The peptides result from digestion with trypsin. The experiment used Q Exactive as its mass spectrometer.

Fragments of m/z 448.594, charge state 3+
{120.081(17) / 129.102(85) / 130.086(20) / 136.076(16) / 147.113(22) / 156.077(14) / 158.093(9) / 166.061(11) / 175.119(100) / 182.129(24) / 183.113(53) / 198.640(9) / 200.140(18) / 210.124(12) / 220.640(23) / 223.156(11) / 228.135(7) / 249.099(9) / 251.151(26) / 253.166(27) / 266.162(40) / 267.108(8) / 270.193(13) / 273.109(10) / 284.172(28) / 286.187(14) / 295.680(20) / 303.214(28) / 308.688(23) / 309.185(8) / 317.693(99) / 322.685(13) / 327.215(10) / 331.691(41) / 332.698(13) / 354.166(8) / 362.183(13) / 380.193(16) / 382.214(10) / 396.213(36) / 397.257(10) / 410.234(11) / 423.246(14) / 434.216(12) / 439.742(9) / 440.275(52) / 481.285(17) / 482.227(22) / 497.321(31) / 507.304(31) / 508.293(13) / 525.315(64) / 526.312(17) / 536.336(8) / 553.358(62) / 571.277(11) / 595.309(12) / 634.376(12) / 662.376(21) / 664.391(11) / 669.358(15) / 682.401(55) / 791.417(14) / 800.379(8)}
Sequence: IRGPTHELHKR 0.99
Modified residues: none | Elemental formula: C58H98N22O15 | Monoisotopic mass: 1342.7582 Da | Bonds covered: 8 of 10 | Residues the ladder does not order: I1-R2, P4-T5
Assignments:
ion	m/z
y1	175.119
y2	303.214
y3	440.275
y3^2+	220.640
y4	553.358
y5	682.401
y6^2+	410.234
b2	270.193
b3	327.215
b5	525.315
b6	662.376
b6^2+	331.691
b7	791.417
b7^2+	396.213
y1-NH3	158.093
y2-NH3	286.187
y3-NH3	423.246
y4-NH3	536.336
y5-H2O	664.391
y5-H2O^2+	332.698
b2-NH3	253.166
b5-H2O	507.304
b5-NH3	508.293
b6-H2O^2+	322.685
a5	497.321
a6	634.376
internal LH-CO	223.156
internal HE-H2O	249.099
internal LH	251.151
internal HK	266.162
internal HE	267.108
internal HEL-H2O	362.183
internal HEL	380.193